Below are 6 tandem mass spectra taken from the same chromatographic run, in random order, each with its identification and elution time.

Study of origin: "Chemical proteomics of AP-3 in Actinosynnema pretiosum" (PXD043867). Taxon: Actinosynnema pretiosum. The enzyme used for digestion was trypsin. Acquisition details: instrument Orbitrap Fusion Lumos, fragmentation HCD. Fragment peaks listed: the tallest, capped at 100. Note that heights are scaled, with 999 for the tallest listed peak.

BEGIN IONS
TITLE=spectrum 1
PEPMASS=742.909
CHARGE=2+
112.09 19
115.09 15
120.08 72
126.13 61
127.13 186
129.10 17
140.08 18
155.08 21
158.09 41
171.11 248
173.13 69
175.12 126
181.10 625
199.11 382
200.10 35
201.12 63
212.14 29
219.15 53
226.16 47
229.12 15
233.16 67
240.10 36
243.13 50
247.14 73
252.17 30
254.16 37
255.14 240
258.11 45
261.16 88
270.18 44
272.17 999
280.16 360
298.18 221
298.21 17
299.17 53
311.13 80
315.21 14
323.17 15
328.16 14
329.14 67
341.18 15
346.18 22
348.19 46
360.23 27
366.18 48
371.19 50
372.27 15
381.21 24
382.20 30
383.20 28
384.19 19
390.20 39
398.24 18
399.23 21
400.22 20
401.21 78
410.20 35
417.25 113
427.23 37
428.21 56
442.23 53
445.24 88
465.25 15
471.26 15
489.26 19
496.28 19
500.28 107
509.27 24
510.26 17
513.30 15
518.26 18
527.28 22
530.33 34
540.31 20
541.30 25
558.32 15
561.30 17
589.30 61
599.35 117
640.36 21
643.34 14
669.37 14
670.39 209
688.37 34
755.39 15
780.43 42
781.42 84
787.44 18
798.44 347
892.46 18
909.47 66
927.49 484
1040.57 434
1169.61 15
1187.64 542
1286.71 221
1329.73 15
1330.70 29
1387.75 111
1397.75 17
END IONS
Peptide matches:
1) PTVFLEQAVVEPR, probability 0.99
What each peak is: y1 175.12 | y2 272.17 | y3 401.21 | y4 500.28 | y5 599.35 | y6 670.39 | y7 798.44 | y8 927.49 | y9 1040.57 | y10 1187.64 | y11 1286.71 | y12 1387.75 | b2 199.11 | b3 298.18 | b4 445.24 | b5 558.32 | y1-NH3 158.09 | y2-NH3 255.14 | y3-H2O 383.20 | y3-NH3 384.19 | y7-H2O 780.43 | y7-NH3 781.42 | y8-H2O 909.47 | b2-H2O 181.10 | b3-H2O 280.16 | b4-H2O 427.23 | b5-H2O 540.31 | a2 171.11 | a3 270.18 | a4 417.25 | a5 530.33 | TV-CO internal 173.13 | QA internal 200.10 | TV internal 201.12 | VF-CO internal 219.15 | VE internal 229.12 | FL-CO internal 233.16 | EQ-H2O internal 240.10 | LE internal 243.13 | VF internal 247.14 | EQ internal 258.11 | FL internal 261.16 | QAV internal 299.17 | EQA-H2O internal 311.13 | EQA internal 329.14 | TVF internal 348.19 | VFL internal 360.23 | LEQ internal 371.19 | FLE internal 390.20 | QAVV internal 398.24 | EQAV internal 428.21 | LEQA internal 442.23 | FLEQ internal 518.26 | immonium R-NH3 112.09 | immonium F 120.08
Retention time: 40.1 min

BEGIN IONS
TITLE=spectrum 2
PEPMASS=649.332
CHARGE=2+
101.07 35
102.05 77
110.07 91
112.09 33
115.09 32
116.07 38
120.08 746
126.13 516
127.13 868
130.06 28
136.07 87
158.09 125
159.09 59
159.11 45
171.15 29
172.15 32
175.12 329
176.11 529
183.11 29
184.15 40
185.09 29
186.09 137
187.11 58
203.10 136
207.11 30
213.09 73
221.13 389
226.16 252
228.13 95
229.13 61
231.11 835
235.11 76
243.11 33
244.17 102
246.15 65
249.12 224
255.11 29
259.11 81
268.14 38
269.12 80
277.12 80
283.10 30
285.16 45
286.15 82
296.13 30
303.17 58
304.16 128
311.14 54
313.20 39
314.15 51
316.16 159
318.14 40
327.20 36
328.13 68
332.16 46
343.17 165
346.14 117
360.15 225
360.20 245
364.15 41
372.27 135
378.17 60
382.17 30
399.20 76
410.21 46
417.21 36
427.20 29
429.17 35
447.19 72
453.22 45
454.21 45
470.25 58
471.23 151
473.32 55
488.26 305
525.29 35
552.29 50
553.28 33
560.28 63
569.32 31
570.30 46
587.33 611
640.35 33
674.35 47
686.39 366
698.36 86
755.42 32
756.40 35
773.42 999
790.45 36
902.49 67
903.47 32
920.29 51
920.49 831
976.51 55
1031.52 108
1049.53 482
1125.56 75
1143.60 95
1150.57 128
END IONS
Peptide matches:
1) FTEFSVVQGGAR, probability 0.99
What each peak is: y1 175.12 | y2 246.15 | y3 303.17 | y4 360.20 | y5 488.26 | y6 587.33 | y7 686.39 | y8 773.42 | y9 920.49 | y10 1049.53 | y11 1150.57 | b2 249.12 | b3 378.17 | y1-NH3 158.09 | y2-NH3 229.13 | y3-NH3 286.15 | y4-NH3 343.17 | y5-NH3 471.23 | y6-NH3 570.30 | y8-NH3 756.40 | y9-H2O 902.49 | y9-NH3 903.47 | y10-H2O 1031.52 | b2-H2O 231.11 | b3-H2O 360.15 | a2 221.13 | SV-CO internal 159.11 | SV internal 187.11 | FS-CO internal 207.11 | VQ internal 228.13 | FS internal 235.11 | QGG internal 243.11 | EF-H2O internal 259.11 | EF internal 277.12 | VQG internal 285.16 | QGGA internal 314.15 | VVQ internal 327.20 | EFS-H2O internal 346.14 | EFS internal 364.15 | immonium Q 101.07 | immonium E 102.05 | immonium R-NH3 112.09 | immonium F 120.08
Retention time: 32.8 min

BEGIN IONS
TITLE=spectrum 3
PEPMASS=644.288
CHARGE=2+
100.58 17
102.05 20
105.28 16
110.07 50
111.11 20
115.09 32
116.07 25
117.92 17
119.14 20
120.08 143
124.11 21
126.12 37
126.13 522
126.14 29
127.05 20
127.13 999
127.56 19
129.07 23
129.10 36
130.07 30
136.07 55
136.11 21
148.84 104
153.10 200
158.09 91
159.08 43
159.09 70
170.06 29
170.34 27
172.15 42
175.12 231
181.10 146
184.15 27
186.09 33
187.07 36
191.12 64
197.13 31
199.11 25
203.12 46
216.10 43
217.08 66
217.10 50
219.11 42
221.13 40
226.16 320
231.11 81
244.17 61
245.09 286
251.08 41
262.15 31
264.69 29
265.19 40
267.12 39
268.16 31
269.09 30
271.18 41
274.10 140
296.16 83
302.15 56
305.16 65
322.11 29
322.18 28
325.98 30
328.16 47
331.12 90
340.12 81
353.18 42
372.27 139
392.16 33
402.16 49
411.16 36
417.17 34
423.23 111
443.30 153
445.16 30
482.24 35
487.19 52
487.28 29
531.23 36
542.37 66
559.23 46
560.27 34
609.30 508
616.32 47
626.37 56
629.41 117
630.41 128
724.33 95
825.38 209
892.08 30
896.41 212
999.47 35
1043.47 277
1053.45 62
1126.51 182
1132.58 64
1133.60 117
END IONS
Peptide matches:
1) PM[+15.9949]FATDGETFR, probability 0.99
What each peak is: y1 175.12 | y2 322.18 | y3 423.23 | y5 609.30 | y6 724.33 | y7 825.38 | y8 896.41 | y9 1043.47 | b2 245.09 | b3 392.16 | y1-NH3 158.09 | y2-NH3 305.16 | y10-CH4SO 1126.51 | b2-CH4SO 181.10 | b3-CH4SO 328.16 | a2 217.10 | TDG internal 274.10 | immonium E 102.05 | immonium F 120.08
Retention time: 28.5 min

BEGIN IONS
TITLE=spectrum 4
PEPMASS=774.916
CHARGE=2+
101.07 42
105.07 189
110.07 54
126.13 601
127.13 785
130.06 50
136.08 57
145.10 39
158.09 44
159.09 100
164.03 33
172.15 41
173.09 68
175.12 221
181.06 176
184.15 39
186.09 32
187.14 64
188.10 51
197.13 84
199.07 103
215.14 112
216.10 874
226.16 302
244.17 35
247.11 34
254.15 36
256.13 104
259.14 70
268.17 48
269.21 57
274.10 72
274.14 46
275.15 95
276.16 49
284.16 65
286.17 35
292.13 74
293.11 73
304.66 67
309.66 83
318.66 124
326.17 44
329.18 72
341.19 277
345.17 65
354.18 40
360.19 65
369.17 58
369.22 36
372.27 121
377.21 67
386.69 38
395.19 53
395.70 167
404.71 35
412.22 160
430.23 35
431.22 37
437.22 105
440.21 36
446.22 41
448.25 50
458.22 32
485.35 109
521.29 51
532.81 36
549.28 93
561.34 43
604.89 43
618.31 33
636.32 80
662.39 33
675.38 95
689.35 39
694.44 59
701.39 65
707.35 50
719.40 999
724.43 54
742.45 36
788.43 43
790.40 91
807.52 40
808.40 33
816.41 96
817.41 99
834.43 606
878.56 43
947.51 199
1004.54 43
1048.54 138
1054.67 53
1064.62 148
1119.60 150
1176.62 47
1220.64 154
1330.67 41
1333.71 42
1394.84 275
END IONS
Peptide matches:
1) SQITATLN[+0.9840]GTLATTR, probability 0.99
What each peak is: y1 175.12 | y2 276.16 | y3 377.21 | y4 448.25 | y5 561.34 | y6 662.39 | y7 719.40 | y8 834.43 | y9 947.51 | y10 1048.54 | y11 1119.60 | y12 1220.64 | y13 1333.71 | b2 216.10 | b3 329.18 | b4 430.23 | y1-NH3 158.09 | y2-NH3 259.14 | y3-NH3 360.19 | y4-NH3 431.22 | y7-H2O 701.39 | y8-H2O 816.41 | y8-NH3 817.41 | b2-NH3 199.07 | b4-H2O 412.22 | a2 188.10 | TA-CO internal 145.10 | TA internal 173.09 | IT-CO internal 187.14 | IT-H2O internal 197.13 | IT internal 215.14 | TAT-H2O internal 256.13 | ITA-H2O internal 268.17 | N[+0.9840]GT internal 274.10 | TAT internal 274.14 | ITA internal 286.17 | immonium Q 101.07
Retention time: 32.9 min

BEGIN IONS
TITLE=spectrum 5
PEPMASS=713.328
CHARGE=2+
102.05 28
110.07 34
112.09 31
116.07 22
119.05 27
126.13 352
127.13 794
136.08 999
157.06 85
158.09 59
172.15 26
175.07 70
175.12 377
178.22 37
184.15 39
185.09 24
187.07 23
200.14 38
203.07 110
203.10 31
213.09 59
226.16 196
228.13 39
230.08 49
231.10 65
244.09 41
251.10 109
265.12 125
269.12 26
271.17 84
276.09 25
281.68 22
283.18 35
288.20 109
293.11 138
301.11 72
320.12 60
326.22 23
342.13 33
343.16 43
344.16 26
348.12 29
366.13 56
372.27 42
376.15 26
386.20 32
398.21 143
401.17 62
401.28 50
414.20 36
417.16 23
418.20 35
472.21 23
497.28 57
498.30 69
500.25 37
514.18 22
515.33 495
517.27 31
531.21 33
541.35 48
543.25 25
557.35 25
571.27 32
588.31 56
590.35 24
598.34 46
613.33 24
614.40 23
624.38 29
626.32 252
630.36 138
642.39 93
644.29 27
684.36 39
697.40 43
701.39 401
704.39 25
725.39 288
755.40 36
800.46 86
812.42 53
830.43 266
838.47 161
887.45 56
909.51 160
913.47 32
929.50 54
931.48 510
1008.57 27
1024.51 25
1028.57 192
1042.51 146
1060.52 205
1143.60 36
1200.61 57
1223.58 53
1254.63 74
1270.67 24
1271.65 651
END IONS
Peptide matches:
1) SDYETEAN[+0.9840]NILR, probability 0.99
What each peak is: y1 175.12 | y2 288.20 | y3 401.28 | y4 515.33 | y5 630.36 | y6 701.39 | y7 830.43 | y8 931.48 | y9 1060.52 | y10 1223.58 | b2 203.07 | b3 366.13 | y1-NH3 158.09 | y2-NH3 271.17 | y4-NH3 498.30 | y5-NH3 613.33 | y6-NH3 684.36 | y7-H2O 812.42 | y8-H2O 913.47 | y9-H2O 1042.51 | b3-H2O 348.12 | a2 175.07 | AN[+0.9840] internal 187.07 | NI-CO internal 200.14 | ET-CO internal 203.10 | ET-H2O internal 213.09 | NI internal 228.13 | N[+0.9840]N internal 230.08 | ET internal 231.10 | YE-CO internal 265.12 | YE internal 293.11 | AN[+0.9840]N internal 301.11 | N[+0.9840]NI internal 343.16 | AN[+0.9840]NI internal 414.20 | TEAN[+0.9840] internal 417.16 | immonium E 102.05 | immonium R-NH3 112.09 | immonium Y 136.08
Retention time: 35.7 min

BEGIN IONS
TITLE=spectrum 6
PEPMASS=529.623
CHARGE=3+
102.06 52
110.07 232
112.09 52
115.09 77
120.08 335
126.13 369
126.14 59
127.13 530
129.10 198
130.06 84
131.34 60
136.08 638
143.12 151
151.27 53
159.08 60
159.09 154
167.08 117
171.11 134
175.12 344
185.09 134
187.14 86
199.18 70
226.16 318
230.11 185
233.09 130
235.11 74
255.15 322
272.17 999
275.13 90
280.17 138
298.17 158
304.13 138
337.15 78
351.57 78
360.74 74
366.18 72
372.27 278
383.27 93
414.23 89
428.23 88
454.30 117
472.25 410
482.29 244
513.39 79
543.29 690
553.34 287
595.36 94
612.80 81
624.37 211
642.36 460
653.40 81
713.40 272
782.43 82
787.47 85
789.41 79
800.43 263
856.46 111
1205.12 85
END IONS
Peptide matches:
1) PSLIAAAYSAVAAEPR, probability 0.99
What each peak is: y1 175.12 | y2 272.17 | y4 472.25 | y5 543.29 | y6 642.36 | y7 713.40 | y8 800.43 | b2 185.09 | b3 298.17 | b6 553.34 | b7 624.37 | y2-NH3 255.15 | b2-H2O 167.08 | b3-H2O 280.17 | b9-H2O 856.46 | AV-CO internal 143.12 | SA internal 159.08 | AV internal 171.11 | immonium E 102.06 | immonium R-NH3 112.09 | immonium Y 136.08
Retention time: 47.8 min